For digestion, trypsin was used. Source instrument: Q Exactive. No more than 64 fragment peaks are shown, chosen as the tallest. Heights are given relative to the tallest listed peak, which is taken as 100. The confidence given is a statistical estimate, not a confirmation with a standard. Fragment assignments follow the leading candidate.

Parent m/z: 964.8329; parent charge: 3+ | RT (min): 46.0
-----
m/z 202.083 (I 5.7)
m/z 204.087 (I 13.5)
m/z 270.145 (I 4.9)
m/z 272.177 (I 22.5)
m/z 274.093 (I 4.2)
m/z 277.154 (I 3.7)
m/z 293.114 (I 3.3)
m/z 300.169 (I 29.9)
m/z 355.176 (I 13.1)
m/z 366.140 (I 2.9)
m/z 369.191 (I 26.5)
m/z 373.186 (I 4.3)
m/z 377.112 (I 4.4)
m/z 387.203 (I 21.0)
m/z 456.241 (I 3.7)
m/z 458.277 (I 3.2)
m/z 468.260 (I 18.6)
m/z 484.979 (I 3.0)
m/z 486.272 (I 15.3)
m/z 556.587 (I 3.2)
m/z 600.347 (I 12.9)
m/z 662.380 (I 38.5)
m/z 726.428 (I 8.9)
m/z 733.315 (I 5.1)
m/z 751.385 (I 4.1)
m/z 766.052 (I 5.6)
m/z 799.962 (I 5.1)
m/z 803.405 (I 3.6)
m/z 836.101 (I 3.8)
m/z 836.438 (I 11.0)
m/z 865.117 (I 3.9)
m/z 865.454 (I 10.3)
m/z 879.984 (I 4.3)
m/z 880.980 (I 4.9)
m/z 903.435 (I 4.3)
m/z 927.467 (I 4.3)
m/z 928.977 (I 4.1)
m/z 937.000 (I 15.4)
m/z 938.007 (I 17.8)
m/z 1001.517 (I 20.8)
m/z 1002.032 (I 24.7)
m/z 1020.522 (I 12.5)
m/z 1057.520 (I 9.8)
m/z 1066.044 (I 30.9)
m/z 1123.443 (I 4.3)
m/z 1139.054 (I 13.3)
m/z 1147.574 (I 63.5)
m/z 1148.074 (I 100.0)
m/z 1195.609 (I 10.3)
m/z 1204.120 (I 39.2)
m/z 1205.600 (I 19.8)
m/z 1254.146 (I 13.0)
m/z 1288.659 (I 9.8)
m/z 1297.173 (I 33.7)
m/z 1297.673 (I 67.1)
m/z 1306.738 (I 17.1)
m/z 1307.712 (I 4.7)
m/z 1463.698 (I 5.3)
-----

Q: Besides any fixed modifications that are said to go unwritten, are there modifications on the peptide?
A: Yes, this peptide carries carbamidomethylation on C10.

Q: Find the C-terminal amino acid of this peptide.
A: Arginine (R).

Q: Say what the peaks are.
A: 600.35 -> y_6; 662.38 -> y_12^2; 726.43 -> y_13^2; 799.96 -> y_14^2; 879.98 -> y_15^2; 937.00 -> y_16^2; 1001.52 -> y_17^2; 1066.04 -> y_18^2; 1147.57 -> y_19^2; 1204.12 -> y_20^2; 836.10 -> y_21^3; 1297.17 -> y_22^2; 865.12 -> y_22^3; 300.17 -> b_2; 387.20 -> b_3; 486.27 -> b_4; 1195.61 -> b_19^2; 373.19 -> y_4-17; 1306.74 -> y_12-17; 1057.52 -> y_18-17^2; 1139.05 -> y_19-17^2; 1288.66 -> y_22-17^2; 369.19 -> b_3-18; 468.26 -> b_4-18; 272.18 -> a_2; 458.28 -> a_4; 277.15 -> internal-IY; 293.11 -> internal-YE; 836.44 -> y_21^3 13C; 865.45 -> y_22^3 13C; 1148.07 -> y_19^2 13C; 1297.67 -> y_22^2 13C

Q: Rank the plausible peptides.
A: IWSVIYEENC[Carbamidomethyl]FKPQTIQRPLASGR 0.99